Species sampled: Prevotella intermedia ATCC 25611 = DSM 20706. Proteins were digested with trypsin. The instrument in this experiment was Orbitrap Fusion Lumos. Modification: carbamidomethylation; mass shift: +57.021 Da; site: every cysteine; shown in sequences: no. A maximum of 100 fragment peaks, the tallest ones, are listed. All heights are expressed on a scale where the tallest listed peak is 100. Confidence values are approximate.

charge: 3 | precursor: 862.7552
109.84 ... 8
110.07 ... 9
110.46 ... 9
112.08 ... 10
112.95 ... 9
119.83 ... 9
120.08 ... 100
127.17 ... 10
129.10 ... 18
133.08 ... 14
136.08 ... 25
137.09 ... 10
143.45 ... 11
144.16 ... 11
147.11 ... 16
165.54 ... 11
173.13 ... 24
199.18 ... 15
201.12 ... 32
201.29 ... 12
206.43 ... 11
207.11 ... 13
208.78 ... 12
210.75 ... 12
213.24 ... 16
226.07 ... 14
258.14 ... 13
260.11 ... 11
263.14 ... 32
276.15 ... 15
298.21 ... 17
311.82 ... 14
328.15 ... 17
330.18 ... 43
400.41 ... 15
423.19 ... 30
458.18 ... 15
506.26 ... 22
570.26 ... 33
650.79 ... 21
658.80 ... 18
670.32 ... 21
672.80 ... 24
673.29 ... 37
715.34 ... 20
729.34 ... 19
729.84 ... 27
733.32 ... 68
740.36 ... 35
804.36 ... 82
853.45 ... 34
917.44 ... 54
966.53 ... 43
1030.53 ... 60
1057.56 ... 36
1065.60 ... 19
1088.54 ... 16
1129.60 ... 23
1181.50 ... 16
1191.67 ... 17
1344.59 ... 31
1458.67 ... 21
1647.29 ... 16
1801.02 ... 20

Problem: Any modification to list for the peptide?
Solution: Yes, it is modified: oxidation on M21.

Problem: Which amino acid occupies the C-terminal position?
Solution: Residue: lysine (K).

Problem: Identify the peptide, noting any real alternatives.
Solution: LSFAGADETHNSNLVLIAYFM(ox)EK [near certain]

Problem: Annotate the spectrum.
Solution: 120.08 imm. F, 804.36 y6, 733.32 y5, 1030.53 y8, 917.44 y7, 966.53 y8-CH4SO, 330.18 b3-H2O, 673.29 b13(2+) isotope, 740.36 y6-CH4SO, 853.45 y7-CH4SO, 570.26 y4, 201.12 b2, 1344.59 b13, 423.19 y3, 729.84 b14(2+) isotope, 136.08 imm. Y, 173.13 a2, 672.80 b13(2+), 1129.60 y9, 506.26 y4-CH4SO, 729.34 b14(2+), 1065.60 y9-CH4SO, 129.10 y1-H2O, 298.21 internal-LIA, 147.11 y1, 276.15 y2, 258.14 y2-H2O, 110.07 imm. H

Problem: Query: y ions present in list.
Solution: y1, y2, y3, y4, y5, y6, y7, y8 and y9.

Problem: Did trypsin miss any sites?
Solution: No, none.

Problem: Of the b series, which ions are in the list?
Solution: b2, b13 and b14.

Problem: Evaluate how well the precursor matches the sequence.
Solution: Theoretical m/z = 862.7563, thus error = -1.3 ppm.